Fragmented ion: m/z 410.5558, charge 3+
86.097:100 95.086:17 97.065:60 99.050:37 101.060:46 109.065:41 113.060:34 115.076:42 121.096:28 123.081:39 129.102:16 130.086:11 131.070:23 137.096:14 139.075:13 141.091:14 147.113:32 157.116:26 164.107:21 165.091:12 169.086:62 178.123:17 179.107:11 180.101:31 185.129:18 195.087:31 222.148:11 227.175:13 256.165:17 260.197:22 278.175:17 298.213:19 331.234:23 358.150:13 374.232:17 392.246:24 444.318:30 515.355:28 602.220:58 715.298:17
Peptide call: GHYEDIALALK
Match confidence: 99%
Close rivals: n/a
Elemental formula: C56H88N14O17
Monoisotopic mass: 1228.6452 Da
Error: +0.3 ppm
Intensity explained: 38%
Bond coverage: 8 of 10
Measured neutral mass: 1228.646 Da
Interpreted peaks:
86.097 100 imm(L/I)
95.086 17 unassigned
97.065 60 unassigned
99.050 37 unassigned
101.060 46 unassigned
109.065 41 unassigned
113.060 34 unassigned
115.076 42 unassigned
121.096 28 unassigned
123.081 39 unassigned
129.102 16 y1-H2O
130.086 11 y1-NH3
131.070 23 unassigned
137.096 14 unassigned
139.075 13 unassigned
141.091 14 unassigned
147.113 32 y1
157.116 26 unassigned
164.107 21 unassigned
165.091 12 unassigned
169.086 62 unassigned
178.123 17 unassigned
179.107 11 unassigned
180.101 31 unassigned
185.129 18 unassigned
195.087 31 b2
222.148 11 unassigned
227.175 13 unassigned
256.165 17 internal ALA
260.197 22 y2
278.175 17 unassigned
298.213 19 internal IAL
331.234 23 y3
358.150 13 b3
374.232 17 unassigned
392.246 24 unassigned
444.318 30 y4
515.355 28 y5
602.220 58 b5
715.298 17 b6

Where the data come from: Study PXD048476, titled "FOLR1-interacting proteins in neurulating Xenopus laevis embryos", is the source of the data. The biological source of the sample is Xenopus laevis. Cleaved with trypsin. Acquired on Q Exactive.